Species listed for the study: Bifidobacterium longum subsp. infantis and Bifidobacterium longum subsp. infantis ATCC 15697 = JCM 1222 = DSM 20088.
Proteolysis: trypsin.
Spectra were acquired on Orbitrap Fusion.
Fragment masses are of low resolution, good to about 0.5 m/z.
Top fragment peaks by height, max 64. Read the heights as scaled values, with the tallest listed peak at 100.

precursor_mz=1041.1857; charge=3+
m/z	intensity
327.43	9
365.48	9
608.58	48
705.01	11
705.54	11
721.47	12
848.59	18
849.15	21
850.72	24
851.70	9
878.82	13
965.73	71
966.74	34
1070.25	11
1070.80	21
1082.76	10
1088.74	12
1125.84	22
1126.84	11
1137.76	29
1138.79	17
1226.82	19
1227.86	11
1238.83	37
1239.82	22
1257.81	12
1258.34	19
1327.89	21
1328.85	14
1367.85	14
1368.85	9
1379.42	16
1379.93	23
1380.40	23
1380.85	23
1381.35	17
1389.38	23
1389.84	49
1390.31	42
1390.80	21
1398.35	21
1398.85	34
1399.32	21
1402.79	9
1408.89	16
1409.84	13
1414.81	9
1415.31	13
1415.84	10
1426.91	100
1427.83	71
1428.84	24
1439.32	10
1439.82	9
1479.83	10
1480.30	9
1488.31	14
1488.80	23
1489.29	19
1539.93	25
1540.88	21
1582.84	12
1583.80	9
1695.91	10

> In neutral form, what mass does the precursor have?
3120.535 Da = 3 × (m/z − 1.00728).

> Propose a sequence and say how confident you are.
VQVPDGSVTELTTVLNTETTADEINEAFK (prob. 99%)

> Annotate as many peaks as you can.
365.48 -> y3 | 608.58 -> y5 | 721.47 -> y6 | 850.72 -> y7 | 965.73 -> y8 | 1137.76 -> y10 | 1238.83 -> y11 | 1367.85 -> y12 | 1582.84 -> y14 | 1695.91 -> y15 | 848.59 -> y15^2 | 1398.35 -> y26^2 | 327.43 -> b3 | 1125.84 -> b11 | 1226.82 -> b12 | 1327.89 -> b13 | 1426.91 -> b14 | 1539.93 -> b15 | 1257.81 -> b24^2 | 1379.42 -> b26^2 | 1414.81 -> b27^2 | 1488.31 -> b28^2 | 1070.25 -> b21-H2O^2 | 851.70 -> y7 M+1 | 966.74 -> y8 M+1 | 1126.84 -> b11 M+1 | 1138.79 -> y10 M+1 | 1227.86 -> b12 M+1 | 1239.82 -> y11 M+1 | 1328.85 -> b13 M+1 | 1368.85 -> y12 M+1 | 1427.83 -> b14 M+1 | 1540.88 -> b15 M+1 | 1583.80 -> y14 M+1